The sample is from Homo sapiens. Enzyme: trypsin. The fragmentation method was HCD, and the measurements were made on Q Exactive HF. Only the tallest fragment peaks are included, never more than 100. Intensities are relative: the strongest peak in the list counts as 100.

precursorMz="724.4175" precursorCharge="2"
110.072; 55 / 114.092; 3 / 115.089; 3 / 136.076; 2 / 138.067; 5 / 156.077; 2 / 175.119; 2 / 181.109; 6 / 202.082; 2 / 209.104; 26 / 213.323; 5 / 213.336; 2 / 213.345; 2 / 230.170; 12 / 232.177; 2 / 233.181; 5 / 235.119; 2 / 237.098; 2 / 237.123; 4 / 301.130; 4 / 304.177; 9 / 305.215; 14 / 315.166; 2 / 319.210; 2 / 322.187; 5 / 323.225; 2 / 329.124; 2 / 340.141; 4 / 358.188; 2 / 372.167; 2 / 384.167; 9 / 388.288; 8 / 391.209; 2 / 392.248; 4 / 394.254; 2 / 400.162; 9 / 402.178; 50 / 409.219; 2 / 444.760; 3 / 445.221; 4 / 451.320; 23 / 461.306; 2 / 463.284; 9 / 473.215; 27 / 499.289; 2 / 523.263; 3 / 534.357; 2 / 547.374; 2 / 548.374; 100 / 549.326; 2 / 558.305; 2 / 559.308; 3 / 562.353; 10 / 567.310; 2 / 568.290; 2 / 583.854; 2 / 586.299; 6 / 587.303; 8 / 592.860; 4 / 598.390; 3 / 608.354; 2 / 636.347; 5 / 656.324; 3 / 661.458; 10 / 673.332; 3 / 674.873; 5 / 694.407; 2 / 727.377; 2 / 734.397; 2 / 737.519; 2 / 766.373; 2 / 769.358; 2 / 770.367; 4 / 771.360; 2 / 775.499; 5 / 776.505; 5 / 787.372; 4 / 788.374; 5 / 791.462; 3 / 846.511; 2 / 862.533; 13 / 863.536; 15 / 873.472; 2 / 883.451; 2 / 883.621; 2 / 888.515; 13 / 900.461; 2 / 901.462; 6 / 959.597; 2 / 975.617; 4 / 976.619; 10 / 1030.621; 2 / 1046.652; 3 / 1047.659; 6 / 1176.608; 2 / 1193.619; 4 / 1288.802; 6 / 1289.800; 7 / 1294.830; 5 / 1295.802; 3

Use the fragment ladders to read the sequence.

The neutral mass of the precursor (m/z 724.4175, 2+) is 1446.820 Da.

y series from the C-terminal end, starting value H2O + H+ (19.018):
y1 451.320: +432.302 = K(+304.21)
y2 548.374: +97.054 = P
y3 661.458: +113.084 = L/I
y4 775.499: +114.041 = N
y5 862.533: +87.034 = S
y6 975.617: +113.084 = L/I
y7 1046.652: +71.035 = A
Gap from the last y ion to MH+: 401.18 = a stretch of undetermined residues

b ions, from the N-terminus, starting at a proton (1.007):
b? 402.178: +401.171 = a stretch of undetermined residues
b? 473.215: +71.037 = A
b? 586.299: +113.084 = L/I
b? 673.332: +87.033 = S
b? 787.372: +114.040 = N
b? 900.461: +113.089 = L/I
Gap from the last b ion to MH+ - H2O: 529.36 = possibly K(+304.21) + P

Result: [401.171]ALSNLPK(+304.21), incomplete where a mass is shown. L is written for L/I.

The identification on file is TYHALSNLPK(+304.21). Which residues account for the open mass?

TYH accounts for the 401.171 gap (calc. 401.170).
The peptide's calculated mass is 1446.816 Da.

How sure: very high, 99%
Peak assignments: 110.072 [Imm-H], 136.076 [Imm-Y], 181.109 [int. HA-CO], 202.082 [int. SN], 209.104 [int. HA], 237.123 [a2], 301.130 [int. YH], 305.215 [intact tag], 315.166 [int. LSN], 322.187 [int. HAL], 372.167 [int. YHA], 384.167 [b3-H2O], 402.178 [b3], 409.219 [int. HALS], 445.221 [a4], 451.320 [y1], 473.215 [b4], 548.374 [y2], 558.305 [a5], 568.290 [b5-H2O], 586.299 [b5], 661.458 [y3], 673.332 [b6], 769.358 [b7-H2O], 775.499 [y4], 787.372 [b7], 862.533 [y5], 900.461 [b8], 975.617 [y6], 1046.652 [y7]